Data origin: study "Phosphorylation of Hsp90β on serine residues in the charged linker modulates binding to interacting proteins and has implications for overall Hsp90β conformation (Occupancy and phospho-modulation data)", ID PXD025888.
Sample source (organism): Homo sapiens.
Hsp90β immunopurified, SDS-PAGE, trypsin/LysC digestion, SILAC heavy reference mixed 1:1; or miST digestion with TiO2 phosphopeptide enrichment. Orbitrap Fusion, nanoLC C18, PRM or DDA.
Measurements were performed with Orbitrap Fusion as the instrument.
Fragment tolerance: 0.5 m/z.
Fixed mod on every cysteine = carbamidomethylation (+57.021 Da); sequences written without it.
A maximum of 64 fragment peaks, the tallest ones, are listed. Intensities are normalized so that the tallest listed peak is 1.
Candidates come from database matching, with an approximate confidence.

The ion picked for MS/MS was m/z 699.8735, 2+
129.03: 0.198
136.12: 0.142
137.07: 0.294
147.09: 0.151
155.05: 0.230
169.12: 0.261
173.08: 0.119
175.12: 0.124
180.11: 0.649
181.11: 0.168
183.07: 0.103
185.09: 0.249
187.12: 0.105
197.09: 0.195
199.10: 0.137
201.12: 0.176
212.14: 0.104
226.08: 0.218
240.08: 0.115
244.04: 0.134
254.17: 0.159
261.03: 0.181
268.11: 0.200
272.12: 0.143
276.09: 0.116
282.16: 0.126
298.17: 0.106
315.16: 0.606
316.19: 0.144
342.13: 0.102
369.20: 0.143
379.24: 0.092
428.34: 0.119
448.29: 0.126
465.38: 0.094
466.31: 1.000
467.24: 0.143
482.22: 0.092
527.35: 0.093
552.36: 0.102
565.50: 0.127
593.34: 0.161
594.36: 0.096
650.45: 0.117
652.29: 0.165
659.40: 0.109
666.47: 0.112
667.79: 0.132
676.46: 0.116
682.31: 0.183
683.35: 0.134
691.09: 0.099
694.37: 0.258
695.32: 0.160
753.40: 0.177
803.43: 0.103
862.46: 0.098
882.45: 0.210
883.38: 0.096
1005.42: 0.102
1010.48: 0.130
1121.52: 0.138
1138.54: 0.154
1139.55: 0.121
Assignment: IM(+15.99)QQETSVPTLK(+8.01)
Posterior probability: 99%
Molecular formula: C53[13C]6H103N13[15N]2O21S
Theoretical neutral mass: 1397.7316 Da
Mass error: +0.6 ppm
Bond coverage: 9 of 11
Precursor neutral mass: 1397.732 Da
Order taken from the database: I1-M2, S7-V8
Ions assigned: 466.31 y4 | 137.07 y1-H2O | 155.05 y1 | 882.45 y8 | 268.11 y2 | 261.03 b2 | 753.40 y7 | 652.29 y6 | 1138.54 y10 | 369.20 y3 | 467.24 y4 isotope | 1121.52 y10-NH3 | 1010.48 y9 | 1139.55 y10 isotope | 691.09 precursor-H2O²⁺ | 883.38 y8 isotope